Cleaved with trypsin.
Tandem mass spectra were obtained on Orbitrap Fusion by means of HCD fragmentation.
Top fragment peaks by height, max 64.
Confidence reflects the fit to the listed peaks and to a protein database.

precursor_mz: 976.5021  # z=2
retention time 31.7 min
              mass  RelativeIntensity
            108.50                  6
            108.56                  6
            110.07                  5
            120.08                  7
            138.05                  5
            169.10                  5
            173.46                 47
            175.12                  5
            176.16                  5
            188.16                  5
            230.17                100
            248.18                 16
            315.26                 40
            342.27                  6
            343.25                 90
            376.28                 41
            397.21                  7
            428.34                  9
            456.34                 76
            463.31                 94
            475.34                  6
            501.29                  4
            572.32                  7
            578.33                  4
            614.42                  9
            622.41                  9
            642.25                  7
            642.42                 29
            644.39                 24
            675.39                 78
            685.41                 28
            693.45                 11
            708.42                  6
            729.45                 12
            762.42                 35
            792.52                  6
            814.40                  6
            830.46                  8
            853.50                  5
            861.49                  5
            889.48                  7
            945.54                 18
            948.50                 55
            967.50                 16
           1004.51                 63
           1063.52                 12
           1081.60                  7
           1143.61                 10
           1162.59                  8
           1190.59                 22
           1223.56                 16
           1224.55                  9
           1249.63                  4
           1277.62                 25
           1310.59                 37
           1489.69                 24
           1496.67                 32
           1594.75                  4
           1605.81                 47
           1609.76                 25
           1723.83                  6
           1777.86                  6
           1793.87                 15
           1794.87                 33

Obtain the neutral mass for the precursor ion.
That works out to 1950.990 Da: (m/z − 1.00728) × 2.

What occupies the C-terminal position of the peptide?
K (lysine).

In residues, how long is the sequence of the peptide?
12 residues in total.

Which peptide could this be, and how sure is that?
(+229.16)-IIWSC(+57.02)DWSPDSK(+229.16)
P(correct): 0.99

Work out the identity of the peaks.
whole tag at 230.17; a1+ at 315.26; b1+ at 343.25; y1+ at 376.28; a2+ at 428.34; b2+ at 456.34; y2+ at 463.31; y3+ at 578.33; a3+ at 614.42; b3+ at 642.42; y4+ at 675.39; b4+ at 729.45; y5+ at 762.42; a5+ at 861.49; b5+ at 889.48; y6+ at 948.50; p-H2O++ at 967.50; b6+ at 1004.51; y7+ at 1063.52; a7+ at 1162.59; b7+ at 1190.59; y8+ at 1223.56; a8+ at 1249.63; b8+ at 1277.62; y9+ at 1310.59; b10+ at 1489.69; y10+ at 1496.67; y11+ at 1609.76

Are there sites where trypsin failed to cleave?
None were missed.

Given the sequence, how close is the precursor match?
Against the calculated m/z of 976.5030, the error is -1.0 ppm.

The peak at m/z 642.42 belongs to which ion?
Peak at m/z 642.42, assigned b3+: the first 3 residues (IIW), charge 1+.

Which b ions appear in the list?
b1, b2, b3, b4, b5, b6, b7, b8 and b10.